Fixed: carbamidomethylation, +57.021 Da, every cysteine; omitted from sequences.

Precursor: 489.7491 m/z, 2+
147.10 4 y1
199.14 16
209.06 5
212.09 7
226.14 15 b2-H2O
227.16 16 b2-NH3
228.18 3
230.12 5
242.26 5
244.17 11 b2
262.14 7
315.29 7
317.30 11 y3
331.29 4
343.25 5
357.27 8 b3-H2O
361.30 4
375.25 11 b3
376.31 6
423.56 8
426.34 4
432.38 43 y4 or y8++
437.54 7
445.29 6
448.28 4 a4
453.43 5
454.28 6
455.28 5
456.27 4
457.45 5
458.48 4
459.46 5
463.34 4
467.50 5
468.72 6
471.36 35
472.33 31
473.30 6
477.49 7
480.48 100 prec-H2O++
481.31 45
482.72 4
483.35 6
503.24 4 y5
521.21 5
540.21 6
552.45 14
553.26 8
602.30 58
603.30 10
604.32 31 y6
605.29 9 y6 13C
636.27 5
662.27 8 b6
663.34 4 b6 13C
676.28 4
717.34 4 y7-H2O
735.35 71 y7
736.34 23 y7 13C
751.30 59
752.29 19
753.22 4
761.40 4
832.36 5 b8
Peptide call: DKMTADAVK
Certainty: 0.99
Modified residues: none
Elemental formula: C40H71N11O15S
Intensity explained: 45%
Bonds covered: 5 of 8
Precursor neutral mass: 977.484 Da

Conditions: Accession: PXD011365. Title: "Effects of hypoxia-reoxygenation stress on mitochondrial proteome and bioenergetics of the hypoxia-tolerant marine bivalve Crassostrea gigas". This sample is of Magallana gigas origin. Sample details: material: gill mitochondria; extract: phosphoprotein-enriched mitochondrial proteins. The sample was digested using trypsin. Fragment tolerance: 0.5 m/z.